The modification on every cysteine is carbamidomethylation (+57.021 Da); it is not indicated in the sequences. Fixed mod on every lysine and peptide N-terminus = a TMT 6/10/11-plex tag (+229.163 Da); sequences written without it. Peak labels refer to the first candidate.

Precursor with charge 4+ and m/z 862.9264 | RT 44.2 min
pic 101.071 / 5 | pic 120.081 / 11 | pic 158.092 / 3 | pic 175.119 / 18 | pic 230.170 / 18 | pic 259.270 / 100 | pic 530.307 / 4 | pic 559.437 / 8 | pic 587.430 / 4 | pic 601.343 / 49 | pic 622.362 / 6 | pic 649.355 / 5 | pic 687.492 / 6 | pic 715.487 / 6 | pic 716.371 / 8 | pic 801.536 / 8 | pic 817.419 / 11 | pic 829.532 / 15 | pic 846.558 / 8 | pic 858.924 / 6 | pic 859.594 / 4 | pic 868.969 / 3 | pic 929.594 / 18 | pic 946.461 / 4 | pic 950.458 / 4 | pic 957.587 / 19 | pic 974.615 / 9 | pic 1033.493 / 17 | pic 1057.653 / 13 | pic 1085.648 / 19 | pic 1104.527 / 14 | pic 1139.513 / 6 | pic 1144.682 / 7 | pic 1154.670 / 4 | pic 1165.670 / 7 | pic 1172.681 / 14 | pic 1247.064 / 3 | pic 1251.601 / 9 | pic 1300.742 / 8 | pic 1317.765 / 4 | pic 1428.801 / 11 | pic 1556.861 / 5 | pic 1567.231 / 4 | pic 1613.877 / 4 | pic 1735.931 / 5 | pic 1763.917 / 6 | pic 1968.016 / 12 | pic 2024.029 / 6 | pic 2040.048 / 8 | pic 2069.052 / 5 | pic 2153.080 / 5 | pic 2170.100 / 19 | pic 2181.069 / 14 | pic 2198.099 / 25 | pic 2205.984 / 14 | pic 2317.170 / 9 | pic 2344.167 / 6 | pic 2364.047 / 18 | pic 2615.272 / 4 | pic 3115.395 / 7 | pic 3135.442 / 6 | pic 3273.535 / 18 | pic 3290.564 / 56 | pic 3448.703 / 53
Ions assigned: no ion series assigned
Candidates: unidentified

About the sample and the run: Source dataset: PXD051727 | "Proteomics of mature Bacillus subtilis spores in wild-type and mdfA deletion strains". Organism: Bacillus subtilis PY79. Conditions of this sample: strain: PY79; material: mature spores; extract: high pH reversed-phase peptide fraction; fraction: 4. Digestion of the proteins employed trypsin. MS used: Orbitrap Fusion.